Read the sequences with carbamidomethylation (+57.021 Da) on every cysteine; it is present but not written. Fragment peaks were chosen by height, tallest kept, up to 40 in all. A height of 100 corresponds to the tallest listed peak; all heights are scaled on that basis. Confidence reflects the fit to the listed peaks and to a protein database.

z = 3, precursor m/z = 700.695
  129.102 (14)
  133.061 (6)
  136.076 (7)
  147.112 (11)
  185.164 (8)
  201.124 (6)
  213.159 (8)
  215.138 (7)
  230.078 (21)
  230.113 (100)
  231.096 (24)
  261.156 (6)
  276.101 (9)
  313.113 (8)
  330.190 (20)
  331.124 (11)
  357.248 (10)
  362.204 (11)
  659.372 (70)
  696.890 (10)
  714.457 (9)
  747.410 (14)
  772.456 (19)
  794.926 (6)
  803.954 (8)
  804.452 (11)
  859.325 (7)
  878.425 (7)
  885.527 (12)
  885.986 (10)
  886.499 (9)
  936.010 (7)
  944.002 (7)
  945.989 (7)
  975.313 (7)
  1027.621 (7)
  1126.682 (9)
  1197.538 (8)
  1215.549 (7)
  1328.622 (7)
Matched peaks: nothing assigned
Ranked matches: no confident match
Measured neutral mass: 2099.063 Da

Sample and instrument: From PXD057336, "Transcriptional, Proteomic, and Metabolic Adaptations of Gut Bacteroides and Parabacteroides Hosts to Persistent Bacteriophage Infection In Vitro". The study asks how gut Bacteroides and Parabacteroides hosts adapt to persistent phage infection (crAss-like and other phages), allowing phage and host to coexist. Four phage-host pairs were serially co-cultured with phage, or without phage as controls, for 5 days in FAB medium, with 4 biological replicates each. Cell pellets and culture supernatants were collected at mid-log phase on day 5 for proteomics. Digestion enzyme: trypsin. Acquisition: HCD on Orbitrap Exploris 480.